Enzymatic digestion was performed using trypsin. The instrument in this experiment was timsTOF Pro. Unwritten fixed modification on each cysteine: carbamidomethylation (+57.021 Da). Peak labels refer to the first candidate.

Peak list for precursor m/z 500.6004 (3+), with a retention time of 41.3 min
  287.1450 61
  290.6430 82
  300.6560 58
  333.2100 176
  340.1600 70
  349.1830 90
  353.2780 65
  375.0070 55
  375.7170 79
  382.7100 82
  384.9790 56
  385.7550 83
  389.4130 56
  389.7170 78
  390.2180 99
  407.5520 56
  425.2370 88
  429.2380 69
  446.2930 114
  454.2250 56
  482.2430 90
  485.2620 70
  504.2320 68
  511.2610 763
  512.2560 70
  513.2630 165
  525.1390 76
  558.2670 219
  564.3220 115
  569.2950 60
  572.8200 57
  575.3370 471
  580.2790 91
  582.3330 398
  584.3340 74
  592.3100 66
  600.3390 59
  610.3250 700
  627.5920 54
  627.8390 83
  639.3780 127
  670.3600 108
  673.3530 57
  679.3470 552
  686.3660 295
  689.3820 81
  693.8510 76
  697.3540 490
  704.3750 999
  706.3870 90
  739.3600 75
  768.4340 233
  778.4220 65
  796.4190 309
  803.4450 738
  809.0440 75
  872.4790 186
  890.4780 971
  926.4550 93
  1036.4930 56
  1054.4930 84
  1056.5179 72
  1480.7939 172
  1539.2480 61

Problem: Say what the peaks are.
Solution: 333.2100 y3, 340.1600 b3-NH3, 349.1830 b7 2+, 389.7170 b8-H2O 2+, 446.2930 y4, 454.2250 b9-H2O 2+, 511.2610 b5, 575.3370 y5, 582.3330 a6, 592.3100 b6-H2O, 610.3250 b6, 679.3470 b7-H2O, 686.3660 y6-H2O, 697.3540 b7, 704.3750 y6, 768.4340 a8, 778.4220 b8-H2O, 796.4190 b8, 803.4450 y7, 872.4790 y8-H2O, 890.4780 y8, 1036.4930 b10-H2O, 1054.4930 b10

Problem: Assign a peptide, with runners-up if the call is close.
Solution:
  ERAPGVSVEEIVSK 0.99

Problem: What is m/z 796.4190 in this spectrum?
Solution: The peak at m/z 796.4190 is b8: the first 8 residues (ERAPGVSV), charge 1+.